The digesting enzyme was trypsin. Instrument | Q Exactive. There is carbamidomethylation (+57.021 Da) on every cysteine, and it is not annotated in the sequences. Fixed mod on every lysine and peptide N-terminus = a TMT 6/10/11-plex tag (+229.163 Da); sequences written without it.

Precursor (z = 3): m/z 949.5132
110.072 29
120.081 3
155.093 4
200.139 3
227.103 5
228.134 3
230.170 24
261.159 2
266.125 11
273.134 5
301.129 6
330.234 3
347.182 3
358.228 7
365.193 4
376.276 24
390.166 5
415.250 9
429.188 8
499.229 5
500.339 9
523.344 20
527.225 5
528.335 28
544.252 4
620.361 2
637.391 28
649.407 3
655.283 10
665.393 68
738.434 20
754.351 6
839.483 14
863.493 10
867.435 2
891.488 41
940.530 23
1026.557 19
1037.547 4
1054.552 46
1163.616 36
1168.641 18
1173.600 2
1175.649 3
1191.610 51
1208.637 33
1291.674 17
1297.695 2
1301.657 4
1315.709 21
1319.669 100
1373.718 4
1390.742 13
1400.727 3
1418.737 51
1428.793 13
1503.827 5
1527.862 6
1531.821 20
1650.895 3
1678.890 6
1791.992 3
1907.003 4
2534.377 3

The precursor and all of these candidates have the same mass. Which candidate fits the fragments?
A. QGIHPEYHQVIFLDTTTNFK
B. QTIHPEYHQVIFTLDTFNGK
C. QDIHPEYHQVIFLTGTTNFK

A. Matched b and y ions: 22 for A, 3 for B and 6 for C.

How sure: 0.99
Fragment matches:
110.072,immonium H
120.081,immonium F
200.139,internal QV-CO
227.103,internal PE
228.134,internal QV
230.170,cleaved tag
261.159,internal IF
266.125,internal HQ
273.134,internal YH-CO
301.129,internal YH
330.234,a1
358.228,b1
365.193,internal HQV
376.276,y1
390.166,internal PEY
415.250,b2
429.188,internal YHQ
500.339,a3
523.344,y2
527.225,internal HPEY
528.335,b3
620.361,y3-NH3
637.391,y3
655.283,internal PEYHQ
665.393,b4
738.434,y4
754.351,internal PEYHQV
839.483,y5
863.493,a6
891.488,b6
940.530,y6
1026.557,a7
1037.547,y7-H2O
1054.552,b7
1163.616,a8
1168.641,y8
1173.600,b8-H2O
1191.610,b8
1291.674,a9
1297.695,y9-H2O
1301.657,b9-H2O
1315.709,y9
1319.669,b9
1390.742,a10
1400.727,b10-H2O
1418.737,b10
1428.793,y10
1503.827,a11
1527.862,y11
1531.821,b11
1650.895,a12
1678.890,b12
1907.003,b14